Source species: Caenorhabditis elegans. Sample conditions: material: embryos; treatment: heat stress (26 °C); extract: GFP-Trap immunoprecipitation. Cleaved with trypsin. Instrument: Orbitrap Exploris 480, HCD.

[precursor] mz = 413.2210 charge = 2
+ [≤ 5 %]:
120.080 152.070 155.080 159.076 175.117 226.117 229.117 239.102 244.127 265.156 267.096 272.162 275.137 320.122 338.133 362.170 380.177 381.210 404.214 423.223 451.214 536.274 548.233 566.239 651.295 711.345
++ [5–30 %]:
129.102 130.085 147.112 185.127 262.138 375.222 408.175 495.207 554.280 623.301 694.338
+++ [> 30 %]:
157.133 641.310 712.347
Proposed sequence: IASMFTR
Confidence: moderate, 70%
Fragment annotation:
  712.347 y(6)
  157.133 a(2)
  641.310 y(5)
  185.127 b(2)
  554.280 y(4)
  694.338 y(6)-H2O
  623.301 y(5)-H2O
  159.076 internal AS
  536.274 y(4)-H2O
  272.162 b(3)
  175.117 y(1)
  120.080 immonium F
  404.214 parent-H2O^2+